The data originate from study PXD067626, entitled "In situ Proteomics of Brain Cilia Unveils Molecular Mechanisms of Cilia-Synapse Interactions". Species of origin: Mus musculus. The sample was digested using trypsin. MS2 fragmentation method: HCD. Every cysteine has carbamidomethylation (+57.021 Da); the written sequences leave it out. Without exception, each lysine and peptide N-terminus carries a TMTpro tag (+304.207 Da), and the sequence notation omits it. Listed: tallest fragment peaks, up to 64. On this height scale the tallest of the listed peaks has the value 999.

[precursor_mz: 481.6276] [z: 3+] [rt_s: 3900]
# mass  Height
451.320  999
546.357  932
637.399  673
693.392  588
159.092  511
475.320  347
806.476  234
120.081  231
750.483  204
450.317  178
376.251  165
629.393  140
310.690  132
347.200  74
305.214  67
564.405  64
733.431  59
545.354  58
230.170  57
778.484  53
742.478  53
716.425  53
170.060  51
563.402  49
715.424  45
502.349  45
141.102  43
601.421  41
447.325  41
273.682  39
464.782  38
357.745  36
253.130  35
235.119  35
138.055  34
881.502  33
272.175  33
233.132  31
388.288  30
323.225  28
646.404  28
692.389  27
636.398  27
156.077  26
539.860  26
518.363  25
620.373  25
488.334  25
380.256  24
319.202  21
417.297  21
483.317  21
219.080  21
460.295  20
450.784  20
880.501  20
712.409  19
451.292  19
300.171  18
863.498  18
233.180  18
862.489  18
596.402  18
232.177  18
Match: AVAM[+15.9949]LWK
How sure: 0.99
Competing matches: -
Elemental formula: C55[13C]14H113N11[15N]4O15S | Calculated mass: 1441.8612 Da | Error: -0.2 ppm | Cleavages seen: 6 of 6 | From protein: Succinate dehydrogenase [ubiquinone] cytochrome b small subunit, mitochondrial (Sdhd, Q9CXV1) | Location: 152-158 | Organism: Mus musculus | Precursor neutral mass: 1441.861 Da
Peaks accounted for: 159.092 (immonium W); 219.080 (internal AM[+15.9949]); 272.175 (internal LW-CO); 300.171 (internal LW); 305.214 (intact tag); 310.690 (y2-NH3^2+); 319.202 (y2^2+); 376.251 (b1); 447.325 (a2); 451.320 (y1); 460.295 (p-CH4SO^3+); 475.320 (b2); 518.363 (a3); 546.357 (b3); 620.373 (y2-NH3); 629.393 (b4-CH4SO); 637.399 (y2); 693.392 (b4); 742.478 (b5-CH4SO); 750.483 (y3); 778.484 (a5); 806.476 (b5)